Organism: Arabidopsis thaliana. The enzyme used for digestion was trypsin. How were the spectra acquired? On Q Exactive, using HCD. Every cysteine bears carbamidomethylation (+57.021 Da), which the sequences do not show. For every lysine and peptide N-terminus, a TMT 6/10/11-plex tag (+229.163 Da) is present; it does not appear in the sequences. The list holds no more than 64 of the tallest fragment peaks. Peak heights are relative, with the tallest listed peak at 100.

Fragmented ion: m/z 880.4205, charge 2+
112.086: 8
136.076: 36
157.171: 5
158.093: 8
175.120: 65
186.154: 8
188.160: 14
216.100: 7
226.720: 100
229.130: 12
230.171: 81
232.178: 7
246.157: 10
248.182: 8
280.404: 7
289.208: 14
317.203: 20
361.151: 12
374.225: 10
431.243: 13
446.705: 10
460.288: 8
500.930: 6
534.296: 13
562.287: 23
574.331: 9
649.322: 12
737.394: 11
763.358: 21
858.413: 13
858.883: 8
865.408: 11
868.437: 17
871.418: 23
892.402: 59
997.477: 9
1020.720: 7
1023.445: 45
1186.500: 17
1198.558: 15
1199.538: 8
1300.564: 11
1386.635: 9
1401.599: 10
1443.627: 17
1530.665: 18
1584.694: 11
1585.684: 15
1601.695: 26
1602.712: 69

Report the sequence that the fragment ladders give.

The precursor at m/z 880.4205 with charge 2+ has a neutral mass of 1758.826 Da.

From a start of water plus a proton (19.018), the y ions read from the C-terminal end:
y1 175.120: +156.102 = R
y2 246.157: +71.037 = A
y4 460.288: +214.131 = maybe L/I + T; order not shown
y5 574.331: +114.043 = N
y6 737.394: +163.063 = Y
y7 868.437: +131.043 = M
y8 997.477: +129.040 = E
y10 1198.558: +201.081 = maybe N + S; order not shown
y? 1443.627: +245.069 = maybe M + N; order not shown
Interval from the last y ion to the full peptide (MH+): 316.21 = S with the terminal +229.16

Start at 1.007 (a proton) and follow the b series from the N-terminus:
b1 317.203: +316.196 = S with the terminal +229.16
b2 374.225: +57.022 = G
b3 431.243: +57.018 = G
b4 562.287: +131.044 = M
b5 649.322: +87.035 = S
b6 763.358: +114.036 = N
b7 892.402: +129.044 = E
b8 1023.445: +131.043 = M
b9 1186.500: +163.055 = Y
b11 1401.599: +215.099 = maybe N + T, or Q + S; order not shown
MH+ minus water minus the last b ion: 340.22 = a gap, not read here

Between the cleavages of b 1401.599 and y 460.288, by the precursor mass: 101.05 = T
Between the cleavages of b 1401.599 and y 246.157, by the precursor mass: 113.08 = L/I

The matched peptide reads SGGMSNEMYNTIAR and has a calculated mass of 1758.823 Da. Telling L from I takes more than these masses.

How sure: highly likely, 90%
Peak annotations: 112.086 [imm R-NH3], 136.076 [imm Y], 158.093 [y1-NH3], 175.120 [y1], 216.100 [internal-NT], 229.130 [y2-NH3], 230.171 [whole tag], 246.157 [y2], 289.208 [a1], 317.203 [b1], 374.225 [b2], 431.243 [b3], 460.288 [y4], 534.296 [a4], 562.287 [b4], 574.331 [y5], 649.322 [b5], 737.394 [y6], 763.358 [b6], 868.437 [y7], 871.418 [precursor-H2O++], 892.402 [b7], 997.477 [y8], 1023.445 [b8], 1186.500 [b9], 1198.558 [y10], 1300.564 [b10], 1401.599 [b11], 1443.627 [y13]